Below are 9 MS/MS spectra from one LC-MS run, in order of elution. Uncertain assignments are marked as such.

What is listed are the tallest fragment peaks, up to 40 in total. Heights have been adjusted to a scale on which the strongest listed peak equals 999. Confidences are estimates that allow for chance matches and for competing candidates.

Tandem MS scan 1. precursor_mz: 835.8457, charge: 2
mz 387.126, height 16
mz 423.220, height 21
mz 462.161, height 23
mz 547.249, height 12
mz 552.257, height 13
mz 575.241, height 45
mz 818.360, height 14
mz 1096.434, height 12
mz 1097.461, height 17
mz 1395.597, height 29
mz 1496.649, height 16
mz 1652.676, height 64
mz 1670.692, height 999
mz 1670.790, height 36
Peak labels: y3 423.220 | y4 552.257 | y6 818.360 | y8 1096.434 | y11 1395.597 | y12 1496.649 | b4 462.161 | b5 575.241 | b3-H2O 387.126 | a5 547.249 | prec 1670.692
Call: (carb)-MTEGIYDHEEFEK - 40%

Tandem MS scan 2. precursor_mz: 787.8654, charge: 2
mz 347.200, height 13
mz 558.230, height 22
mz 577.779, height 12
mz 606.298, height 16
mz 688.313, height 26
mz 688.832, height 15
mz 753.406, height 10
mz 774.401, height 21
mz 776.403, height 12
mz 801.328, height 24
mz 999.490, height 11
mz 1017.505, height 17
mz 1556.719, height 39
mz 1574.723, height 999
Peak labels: y3 347.200 | y7 774.401 | y9 1017.505 | y10++ 577.779 | y11++ 606.298 | b5 558.230 | b7 801.328 | y9-H2O 999.490 | prec 1574.723
Call: AEYGHGWGQLEATR - 90%

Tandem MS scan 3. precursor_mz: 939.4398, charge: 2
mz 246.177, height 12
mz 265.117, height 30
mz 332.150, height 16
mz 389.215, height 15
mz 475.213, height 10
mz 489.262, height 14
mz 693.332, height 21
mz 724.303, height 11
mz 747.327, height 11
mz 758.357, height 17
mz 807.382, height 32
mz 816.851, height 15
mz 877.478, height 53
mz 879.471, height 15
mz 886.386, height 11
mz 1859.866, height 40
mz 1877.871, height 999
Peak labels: y2 246.177 | y4 489.262 | y7 877.478 | y11++ 693.332 | y13++ 807.382 | b2 265.117 | b7 886.386 | b13++ 816.851 | b4-H2O 475.213 | prec 1877.871
Call: TYVETEYDPYKNEVK - 90%

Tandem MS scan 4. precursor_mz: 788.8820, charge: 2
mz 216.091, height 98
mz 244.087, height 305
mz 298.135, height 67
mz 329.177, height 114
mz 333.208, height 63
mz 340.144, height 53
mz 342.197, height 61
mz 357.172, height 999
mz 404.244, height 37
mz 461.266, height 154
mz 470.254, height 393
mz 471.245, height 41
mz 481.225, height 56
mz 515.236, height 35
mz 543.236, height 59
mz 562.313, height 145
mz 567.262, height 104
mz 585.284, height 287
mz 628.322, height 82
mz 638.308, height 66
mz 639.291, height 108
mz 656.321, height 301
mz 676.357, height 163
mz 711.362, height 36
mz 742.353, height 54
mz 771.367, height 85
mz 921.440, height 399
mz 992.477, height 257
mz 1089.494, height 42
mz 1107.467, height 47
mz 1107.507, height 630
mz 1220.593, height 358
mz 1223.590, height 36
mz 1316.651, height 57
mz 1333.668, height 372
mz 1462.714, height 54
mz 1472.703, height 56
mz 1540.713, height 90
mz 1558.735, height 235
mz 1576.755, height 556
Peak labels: y3 333.208 | y4 404.244 | y5 461.266 | y6 562.313 | y7 676.357 | y9 921.440 | y10 992.477 | y11 1107.507 | y12 1220.593 | y13 1333.668 | y14 1462.714 | b2 244.087 | b3 357.172 | b4 470.254 | b5 585.284 | b6 656.321 | y11-H2O 1089.494 | y13-NH3 1316.651 | b3-NH3 340.144 | b6-H2O 638.308 | b6-NH3 639.291 | a3 329.177 | a6 628.322 | prec 1576.755 | int(ELLD) 471.245
Call: NELLDAMNNTGASVK - 99%

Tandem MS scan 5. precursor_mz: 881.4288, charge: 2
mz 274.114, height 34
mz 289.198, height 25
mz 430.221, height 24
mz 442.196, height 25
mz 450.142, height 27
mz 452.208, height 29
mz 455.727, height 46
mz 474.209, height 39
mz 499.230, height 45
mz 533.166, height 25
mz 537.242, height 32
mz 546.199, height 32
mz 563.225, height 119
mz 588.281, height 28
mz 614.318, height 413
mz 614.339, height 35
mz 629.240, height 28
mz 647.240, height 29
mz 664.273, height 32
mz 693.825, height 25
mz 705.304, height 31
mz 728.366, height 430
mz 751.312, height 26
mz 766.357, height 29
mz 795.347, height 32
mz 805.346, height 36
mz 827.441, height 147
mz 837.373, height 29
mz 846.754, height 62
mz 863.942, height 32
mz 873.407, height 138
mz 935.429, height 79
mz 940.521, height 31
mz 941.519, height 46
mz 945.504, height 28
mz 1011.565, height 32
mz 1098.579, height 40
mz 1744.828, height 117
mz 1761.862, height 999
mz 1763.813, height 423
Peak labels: y5 614.318 | y6 728.366 | y7 827.441 | y8 940.521 | y9 1011.565 | y10 1098.579 | b4 450.142 | b5 563.225 | b6 664.273 | b7 751.312 | b9 935.429 | b5-CH4SO 499.230 | b5-NH3 546.199 | prec 1761.862
Call: M(ox)MNGLTSAIVNPNDLR - 70%; MM(ox)NGLTSAIVNPNDLR - 25%
The site of the modification is ambiguous.

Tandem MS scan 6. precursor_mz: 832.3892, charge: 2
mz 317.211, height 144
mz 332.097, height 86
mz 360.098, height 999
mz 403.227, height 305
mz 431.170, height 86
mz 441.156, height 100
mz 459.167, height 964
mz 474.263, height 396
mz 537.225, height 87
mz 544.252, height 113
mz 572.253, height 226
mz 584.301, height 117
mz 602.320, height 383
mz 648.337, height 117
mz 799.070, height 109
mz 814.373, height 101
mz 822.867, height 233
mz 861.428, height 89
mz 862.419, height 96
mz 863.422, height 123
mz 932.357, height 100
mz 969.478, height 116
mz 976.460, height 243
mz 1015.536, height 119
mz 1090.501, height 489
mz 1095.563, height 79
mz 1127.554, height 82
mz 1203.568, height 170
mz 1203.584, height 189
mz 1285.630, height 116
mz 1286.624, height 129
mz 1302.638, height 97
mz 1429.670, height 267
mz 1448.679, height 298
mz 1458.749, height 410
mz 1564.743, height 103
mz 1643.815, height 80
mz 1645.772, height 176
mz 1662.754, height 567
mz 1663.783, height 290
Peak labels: y3 403.227 | y4 474.263 | y5 602.320 | y7 861.428 | y9 1090.501 | y10 1203.584 | y11 1302.638 | b3 360.098 | b4 459.167 | b5 572.253 | b8 932.357 | y5-H2O 584.301 | y9-NH3++ 537.225 | y11-NH3 1285.630 | b4-H2O 441.156 | prec-NH3++ 822.867 | y11-NH3 isotope 1286.624
Call: DN(deam)EVIDNMQQALDR picked at isotope +2 - 90%

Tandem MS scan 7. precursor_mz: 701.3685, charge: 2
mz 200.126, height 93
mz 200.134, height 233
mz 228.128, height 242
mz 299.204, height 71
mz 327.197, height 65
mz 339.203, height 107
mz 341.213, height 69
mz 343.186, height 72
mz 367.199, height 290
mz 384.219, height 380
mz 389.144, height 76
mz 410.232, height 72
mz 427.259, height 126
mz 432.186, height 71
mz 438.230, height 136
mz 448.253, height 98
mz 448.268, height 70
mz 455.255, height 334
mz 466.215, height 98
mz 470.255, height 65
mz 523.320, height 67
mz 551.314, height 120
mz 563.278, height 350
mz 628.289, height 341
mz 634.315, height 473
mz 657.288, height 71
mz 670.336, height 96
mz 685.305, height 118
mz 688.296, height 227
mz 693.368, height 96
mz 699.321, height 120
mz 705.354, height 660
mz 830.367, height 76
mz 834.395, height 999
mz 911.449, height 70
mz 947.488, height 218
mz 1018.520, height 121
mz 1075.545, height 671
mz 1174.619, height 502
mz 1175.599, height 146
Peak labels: y4 448.253 | y5 563.278 | y6 634.315 | y7 705.354 | y8 834.395 | y9 947.488 | y10 1018.520 | y11 1075.545 | y12 1174.619 | b2 228.128 | b3 327.197 | b4 384.219 | b5 455.255 | a2 200.134 | a3 299.204 | a5 427.259 | int(LVGA) 341.213 | int(ADAM) 389.144
Call: (cam)-GLVGAIEAADAMVK - 65%

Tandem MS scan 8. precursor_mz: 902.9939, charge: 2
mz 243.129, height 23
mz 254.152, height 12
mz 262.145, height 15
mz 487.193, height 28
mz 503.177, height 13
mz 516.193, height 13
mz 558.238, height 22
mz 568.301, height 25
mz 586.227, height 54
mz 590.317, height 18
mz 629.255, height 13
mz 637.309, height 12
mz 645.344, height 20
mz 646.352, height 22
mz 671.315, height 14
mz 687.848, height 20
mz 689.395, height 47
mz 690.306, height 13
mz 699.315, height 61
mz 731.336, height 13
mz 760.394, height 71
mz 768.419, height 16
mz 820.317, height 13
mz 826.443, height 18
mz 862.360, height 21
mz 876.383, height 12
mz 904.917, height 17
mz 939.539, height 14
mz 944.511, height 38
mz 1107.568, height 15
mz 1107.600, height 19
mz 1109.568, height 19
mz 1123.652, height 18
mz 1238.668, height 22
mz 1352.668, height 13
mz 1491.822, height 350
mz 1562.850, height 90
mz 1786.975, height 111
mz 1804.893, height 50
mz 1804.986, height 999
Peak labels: y2 262.145 | y5 590.317 | y6 689.395 | y7 826.443 | y8 939.539 | y10 1123.652 | y11 1238.668 | y14 1491.822 | y15 1562.850 | b2 243.129 | prec 1804.986
Call: ELAPGVDALLHVSQISR - 99%

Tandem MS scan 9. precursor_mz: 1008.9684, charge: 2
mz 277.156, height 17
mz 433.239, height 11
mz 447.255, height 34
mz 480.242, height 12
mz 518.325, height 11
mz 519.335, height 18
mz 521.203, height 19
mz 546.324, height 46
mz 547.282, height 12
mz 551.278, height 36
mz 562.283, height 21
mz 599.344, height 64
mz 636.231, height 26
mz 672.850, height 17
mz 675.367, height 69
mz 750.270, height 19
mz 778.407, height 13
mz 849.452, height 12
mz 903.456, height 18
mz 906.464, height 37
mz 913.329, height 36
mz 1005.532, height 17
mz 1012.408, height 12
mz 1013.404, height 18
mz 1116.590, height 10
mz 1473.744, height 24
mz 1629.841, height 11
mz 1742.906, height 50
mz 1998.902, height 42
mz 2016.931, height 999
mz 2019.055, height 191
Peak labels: no assignments
Call: unknown

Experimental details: The digestion used trypsin.